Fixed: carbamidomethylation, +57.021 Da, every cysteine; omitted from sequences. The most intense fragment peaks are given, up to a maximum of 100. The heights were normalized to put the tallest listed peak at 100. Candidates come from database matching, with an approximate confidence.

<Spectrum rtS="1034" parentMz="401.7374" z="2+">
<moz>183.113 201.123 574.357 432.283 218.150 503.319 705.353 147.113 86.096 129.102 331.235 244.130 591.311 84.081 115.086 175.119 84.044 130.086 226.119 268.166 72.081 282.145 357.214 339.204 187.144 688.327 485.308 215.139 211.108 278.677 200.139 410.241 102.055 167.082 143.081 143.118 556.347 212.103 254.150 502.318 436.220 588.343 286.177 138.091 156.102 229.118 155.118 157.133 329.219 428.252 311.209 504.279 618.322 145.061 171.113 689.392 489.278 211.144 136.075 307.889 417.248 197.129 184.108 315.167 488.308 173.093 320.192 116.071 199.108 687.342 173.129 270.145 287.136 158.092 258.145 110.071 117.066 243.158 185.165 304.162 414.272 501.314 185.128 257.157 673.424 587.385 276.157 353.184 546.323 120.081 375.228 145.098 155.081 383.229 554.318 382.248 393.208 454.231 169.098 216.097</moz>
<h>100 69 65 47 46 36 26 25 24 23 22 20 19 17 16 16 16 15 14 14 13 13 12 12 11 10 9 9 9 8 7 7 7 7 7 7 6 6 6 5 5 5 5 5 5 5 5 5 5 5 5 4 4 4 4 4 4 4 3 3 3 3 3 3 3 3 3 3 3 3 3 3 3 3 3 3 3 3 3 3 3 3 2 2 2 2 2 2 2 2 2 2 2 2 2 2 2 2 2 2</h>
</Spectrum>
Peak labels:
  147.113 y1
  218.150 y2
  331.235 y3
  432.283 y4
  503.319 y5
  574.357 y6
  673.424 y7
  229.118 b2
  129.102 y1-18
  130.086 y1-17
  200.139 y2-18
  414.272 y4-18
  485.308 y5-18
  243.158 y5-18^2
  556.347 y6-18
  278.677 y6-18^2
  211.108 b2-18
  282.145 b3-18
  353.184 b4-18
  454.231 b5-18
  102.055 a1
  201.123 a2
  115.086 internal AA-28
  143.081 internal AA
  143.118 internal VA-28
  145.098 internal AT-28
  155.081 internal AT-18
  157.133 internal LA-28
  171.113 internal VA
  173.093 internal AT
  185.128 internal LA
  187.144 internal TL-28
  197.129 internal TL-18
  215.139 internal TL
  226.119 internal AAT-18
  244.130 internal AAT
  268.166 internal ATL-18
  286.177 internal ATL
  357.214 internal AATL
  72.081 Imm-V
  84.044 Imm-E-18
  84.081 Imm-K-17
  86.096 Imm-L/I
Best candidate: EVAATLAK - 99%
Theoretical neutral mass: 801.4596 Da
Mass error: +0.8 ppm
Share of listed intensity explained: 63%
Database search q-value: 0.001
Protein's organism: Pisum sativum
Residues the ladder does not order: none

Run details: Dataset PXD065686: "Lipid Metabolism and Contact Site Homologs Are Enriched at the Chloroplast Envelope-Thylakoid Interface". Sample source (organism): Lathyrus oleraceus. Sample details: material: chloroplast membrane fraction; extract: sucrose gradient membrane fraction, in-gel tryptic digest. enzyme=trypsin. The measurements were made on Orbitrap Eclipse.